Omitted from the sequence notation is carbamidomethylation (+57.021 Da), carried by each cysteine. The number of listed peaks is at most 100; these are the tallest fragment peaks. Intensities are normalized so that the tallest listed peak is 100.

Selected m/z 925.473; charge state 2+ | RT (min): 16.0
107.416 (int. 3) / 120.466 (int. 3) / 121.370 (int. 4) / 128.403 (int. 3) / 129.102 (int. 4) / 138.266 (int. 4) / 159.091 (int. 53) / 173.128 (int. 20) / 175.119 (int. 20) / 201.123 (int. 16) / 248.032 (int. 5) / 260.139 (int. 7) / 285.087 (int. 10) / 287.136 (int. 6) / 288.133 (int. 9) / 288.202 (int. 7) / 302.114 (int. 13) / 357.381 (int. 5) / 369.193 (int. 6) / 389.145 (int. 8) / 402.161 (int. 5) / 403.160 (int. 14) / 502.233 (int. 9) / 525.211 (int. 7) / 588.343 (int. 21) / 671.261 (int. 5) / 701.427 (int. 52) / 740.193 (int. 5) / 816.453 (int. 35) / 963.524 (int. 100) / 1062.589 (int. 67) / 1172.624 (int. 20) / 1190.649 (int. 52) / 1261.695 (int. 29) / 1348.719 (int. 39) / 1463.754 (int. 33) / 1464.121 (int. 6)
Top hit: VTWDSAQVFDLAQTLR, confident, 99%
Mods: none
Formula: C83H128N22O26
Share of listed intensity explained: 91%
Cleavages seen: 12 of 15
Measured neutral mass: 1848.931 Da
What each peak is:
175.12,y1
288.20,y2
588.34,y5
701.43,y6
816.45,y7
963.52,y8
1062.59,y9
1190.65,y10
1261.70,y11
1348.72,y12
1463.75,y13
201.12,b2
502.23,b4
1172.62,y10-H2O
369.19,b3-H2O
173.13,a2
260.14,int TW-CO
287.14,int SAQ
288.13,int TW
302.11,int WD
389.15,int WDS
402.16,int DSAQ
403.16,int TWD
159.09,immonium W

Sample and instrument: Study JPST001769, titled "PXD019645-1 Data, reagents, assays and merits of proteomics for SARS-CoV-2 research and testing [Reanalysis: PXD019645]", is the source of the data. Protein digestion was performed with trypsin. Instrument used: Orbitrap Fusion Lumos.